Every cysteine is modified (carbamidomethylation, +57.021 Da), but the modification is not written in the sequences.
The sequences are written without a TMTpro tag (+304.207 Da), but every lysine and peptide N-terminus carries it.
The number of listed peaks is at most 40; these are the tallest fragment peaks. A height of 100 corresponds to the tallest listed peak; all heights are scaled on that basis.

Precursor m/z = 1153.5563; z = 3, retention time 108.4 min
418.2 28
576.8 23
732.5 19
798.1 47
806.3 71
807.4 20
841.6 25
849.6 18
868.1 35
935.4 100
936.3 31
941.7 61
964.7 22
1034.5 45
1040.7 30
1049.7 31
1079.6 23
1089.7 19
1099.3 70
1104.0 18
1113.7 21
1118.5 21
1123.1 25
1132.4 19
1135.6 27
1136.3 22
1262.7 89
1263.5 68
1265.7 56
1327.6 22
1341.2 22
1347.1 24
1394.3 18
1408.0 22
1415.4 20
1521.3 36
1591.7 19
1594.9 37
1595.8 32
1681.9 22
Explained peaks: 418.2: y3 +QDR, 806.3: y6 +CEV, 935.4: y7 +E, 1034.5: y8 +V, 1265.7: b9, 1594.9: b12 +TDL, 798.1: b12 2+, 1681.9: b13 +S, 841.6: b13 2+, 941.7: b15 2+ +AE, 1049.7: b17 2+ +SE, 1099.3: b18 2+ +V, 1327.6: b22 2+, 1521.3: b25 2+ +CEV, 1135.6: b8-NH3, 868.1: b14-H2O 2+, 1040.7: b17-H2O 2+, 1262.7: y10 or b21 2+, 807.4: y6 iso1, 936.3: y7 iso1, 1595.8: b12 iso1
ID: GTM(ox)SLQDVLTDLSAESEVLDVECEVQDR
Estimated confidence: 0.90
PTMs: oxidation on M3; Matched intensity: 67%; Backbone bonds with an ion: 10 of 27; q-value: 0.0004; From protein: Diacylglycerol lipase-beta (DAGLB, Q8NCG7); Species: Homo sapiens; Measured neutral mass: 3457.647 Da

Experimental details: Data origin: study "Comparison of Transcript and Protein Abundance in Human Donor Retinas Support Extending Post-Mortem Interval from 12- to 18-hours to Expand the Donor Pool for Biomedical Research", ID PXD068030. Organism of origin: Homo sapiens. The proteins were cleaved with trypsin. Spectra were acquired by CID fragmentation; the instrument was Orbitrap Eclipse. Fragment tolerance: 0.5 m/z.